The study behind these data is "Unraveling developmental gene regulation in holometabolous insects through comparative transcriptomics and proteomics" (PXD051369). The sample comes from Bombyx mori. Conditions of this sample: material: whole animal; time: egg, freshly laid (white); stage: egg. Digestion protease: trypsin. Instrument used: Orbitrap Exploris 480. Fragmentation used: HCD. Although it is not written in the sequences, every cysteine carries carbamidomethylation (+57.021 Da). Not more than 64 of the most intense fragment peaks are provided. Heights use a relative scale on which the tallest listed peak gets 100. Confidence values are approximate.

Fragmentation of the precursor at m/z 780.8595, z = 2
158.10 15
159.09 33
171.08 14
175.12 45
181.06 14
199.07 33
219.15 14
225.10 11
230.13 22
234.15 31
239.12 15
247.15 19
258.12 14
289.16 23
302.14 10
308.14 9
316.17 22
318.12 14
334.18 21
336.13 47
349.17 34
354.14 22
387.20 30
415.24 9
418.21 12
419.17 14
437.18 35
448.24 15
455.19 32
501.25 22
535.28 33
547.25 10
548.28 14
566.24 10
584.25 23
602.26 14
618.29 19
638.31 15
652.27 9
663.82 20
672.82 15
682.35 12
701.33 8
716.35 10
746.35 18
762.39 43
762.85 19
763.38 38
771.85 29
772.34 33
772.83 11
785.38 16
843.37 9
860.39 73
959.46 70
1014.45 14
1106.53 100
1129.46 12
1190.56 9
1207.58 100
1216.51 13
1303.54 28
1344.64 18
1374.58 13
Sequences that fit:
1) [+42.0106]-SSHTFVNQAEENR [90%]
Formula: C64H97N21O25; Precursor mass error: +5.1 ppm; Neutral mass: 1559.704 Da
Peaks accounted for: 175.12 [y1], 289.16 [y2], 418.21 [y3], 547.25 [y4], 618.29 [y5], 746.35 [y6], 860.39 [y7], 959.46 [y8], 1106.53 [y9], 1207.58 [y10], 1344.64 [y11], 672.82 [y11^2+], 354.14 [b3], 455.19 [b4], 602.26 [b5], 701.33 [b6], 843.37 [y7-17], 1190.56 [y10-17], 663.82 [y11-18^2+], 199.07 [b2-18], 336.13 [b3-18], 437.18 [b4-18], 584.25 [b5-18], 771.85 [prec-18^2+], 772.34 [prec-17^2+], 219.15 [internal-FV-28], 225.10 [internal-SH], 239.12 [internal-HT], 247.15 [internal-FV]